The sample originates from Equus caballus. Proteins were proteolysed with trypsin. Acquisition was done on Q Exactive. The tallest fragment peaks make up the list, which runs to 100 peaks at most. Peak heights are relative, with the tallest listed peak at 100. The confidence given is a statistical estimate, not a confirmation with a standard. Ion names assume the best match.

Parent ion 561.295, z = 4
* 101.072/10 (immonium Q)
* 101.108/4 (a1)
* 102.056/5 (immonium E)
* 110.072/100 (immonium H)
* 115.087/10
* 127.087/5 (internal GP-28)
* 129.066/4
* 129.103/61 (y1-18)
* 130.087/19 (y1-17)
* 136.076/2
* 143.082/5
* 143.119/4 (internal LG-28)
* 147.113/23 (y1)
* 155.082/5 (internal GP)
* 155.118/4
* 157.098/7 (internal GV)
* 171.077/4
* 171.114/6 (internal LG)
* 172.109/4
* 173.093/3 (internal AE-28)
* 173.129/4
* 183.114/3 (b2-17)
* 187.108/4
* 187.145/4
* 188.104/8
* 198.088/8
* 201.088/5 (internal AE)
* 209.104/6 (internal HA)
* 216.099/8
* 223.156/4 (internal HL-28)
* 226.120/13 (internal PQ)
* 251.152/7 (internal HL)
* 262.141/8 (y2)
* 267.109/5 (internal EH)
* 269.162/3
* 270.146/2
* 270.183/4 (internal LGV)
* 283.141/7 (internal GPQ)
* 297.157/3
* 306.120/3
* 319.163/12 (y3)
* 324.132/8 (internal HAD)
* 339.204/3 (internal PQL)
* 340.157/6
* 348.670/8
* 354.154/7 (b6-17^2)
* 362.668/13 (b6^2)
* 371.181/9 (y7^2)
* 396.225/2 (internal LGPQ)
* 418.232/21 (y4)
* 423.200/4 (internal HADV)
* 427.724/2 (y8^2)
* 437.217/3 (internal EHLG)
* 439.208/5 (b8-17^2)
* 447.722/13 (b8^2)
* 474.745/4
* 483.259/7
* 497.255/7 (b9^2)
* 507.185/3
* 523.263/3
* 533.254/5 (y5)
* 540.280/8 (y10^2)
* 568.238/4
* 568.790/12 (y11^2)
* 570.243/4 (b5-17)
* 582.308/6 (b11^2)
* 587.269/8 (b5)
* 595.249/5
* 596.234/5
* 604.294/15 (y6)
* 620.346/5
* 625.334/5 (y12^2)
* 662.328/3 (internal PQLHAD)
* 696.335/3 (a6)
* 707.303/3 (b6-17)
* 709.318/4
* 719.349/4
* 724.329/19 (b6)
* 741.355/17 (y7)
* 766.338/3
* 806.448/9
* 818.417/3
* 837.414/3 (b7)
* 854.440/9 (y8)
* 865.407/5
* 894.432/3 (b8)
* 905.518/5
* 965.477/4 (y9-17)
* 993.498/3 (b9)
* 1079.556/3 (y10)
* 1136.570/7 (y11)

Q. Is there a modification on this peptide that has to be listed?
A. No.

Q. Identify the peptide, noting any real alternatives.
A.
1) KAEEEHLGVLGPQLHADVGDK (prob. 99%)

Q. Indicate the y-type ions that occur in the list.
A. y1, y2, y3, y4, y5, y6, y7, y8, y10, y11 and y12.

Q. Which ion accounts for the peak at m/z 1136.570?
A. At m/z 1136.570 the ion is y11, which denotes the last 11 residues (GPQLHADVGDK), charge 1+.